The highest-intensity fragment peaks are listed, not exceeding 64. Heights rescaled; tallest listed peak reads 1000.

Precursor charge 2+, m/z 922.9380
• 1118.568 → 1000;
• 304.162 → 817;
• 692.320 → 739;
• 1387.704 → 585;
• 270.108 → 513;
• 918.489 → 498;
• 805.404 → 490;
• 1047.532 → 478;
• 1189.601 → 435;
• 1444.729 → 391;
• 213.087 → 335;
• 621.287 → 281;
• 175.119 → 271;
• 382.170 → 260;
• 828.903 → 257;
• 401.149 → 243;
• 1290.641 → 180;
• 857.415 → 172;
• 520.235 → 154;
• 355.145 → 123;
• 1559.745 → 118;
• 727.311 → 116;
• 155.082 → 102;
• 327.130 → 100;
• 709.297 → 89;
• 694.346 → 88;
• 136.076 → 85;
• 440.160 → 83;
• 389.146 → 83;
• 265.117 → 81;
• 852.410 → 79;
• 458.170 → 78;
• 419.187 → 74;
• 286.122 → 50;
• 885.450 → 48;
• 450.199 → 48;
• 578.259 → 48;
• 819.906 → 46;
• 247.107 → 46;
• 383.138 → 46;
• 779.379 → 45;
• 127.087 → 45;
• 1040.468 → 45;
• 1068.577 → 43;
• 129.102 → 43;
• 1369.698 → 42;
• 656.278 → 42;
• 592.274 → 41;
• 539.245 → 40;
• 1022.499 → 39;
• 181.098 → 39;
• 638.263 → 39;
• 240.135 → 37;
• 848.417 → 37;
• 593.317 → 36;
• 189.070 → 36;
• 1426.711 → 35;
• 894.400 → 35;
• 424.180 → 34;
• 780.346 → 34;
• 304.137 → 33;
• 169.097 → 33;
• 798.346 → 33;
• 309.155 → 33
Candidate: MGPDGPTAAELIATTDER
Conf.: 99%
PTMs: none
Molecular formula: C76H125N21O30S
Monoisotopic mass: 1843.8622 Da
Bond coverage: 17 of 17
Protein: Ribosomal RNA small subunit methyltransferase H (rsmH, Q1D0S2)
Observed mass: 1843.861 Da
Order not shown by the fragments: none
Matched peaks: int GP-CO = 127.087, int GP = 155.082, y1 = 175.119, b2 = 189.070, int PD = 213.087, int GPD = 270.108, b3 = 286.122, y2 = 304.162, int GPDG = 327.130, b4-H2O = 383.138, b4 = 401.149, y3 = 419.187, b5-H2O = 440.160, b5 = 458.170, y4 = 520.235, int PDGPTA = 539.245, y5 = 621.287, b7-H2O = 638.263, b7 = 656.278, y6 = 692.320, y13²⁺ = 694.346, b8-H2O = 709.297, b8 = 727.311, b9 = 798.346, y7 = 805.404, y16-H2O²⁺ = 819.906, y16²⁺ = 828.903, y17-H2O²⁺ = 848.417, y17²⁺ = 857.415, y8 = 918.489, b11 = 1040.468, y9 = 1047.532, y10 = 1118.568, y11 = 1189.601, y12 = 1290.641, y13-H2O = 1369.698, y13 = 1387.704, y14 = 1444.729, y15 = 1559.745

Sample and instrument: The sample derives from Myxococcus xanthus DK 1622. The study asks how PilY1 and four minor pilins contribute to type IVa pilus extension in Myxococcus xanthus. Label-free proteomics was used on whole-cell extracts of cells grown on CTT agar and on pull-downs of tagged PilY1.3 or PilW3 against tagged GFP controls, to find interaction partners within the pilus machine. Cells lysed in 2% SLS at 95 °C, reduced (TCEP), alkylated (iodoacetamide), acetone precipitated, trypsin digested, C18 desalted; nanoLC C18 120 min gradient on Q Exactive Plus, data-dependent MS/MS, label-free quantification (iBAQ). Sample details: strain: DK1622 derivative. Digestion was done with trypsin.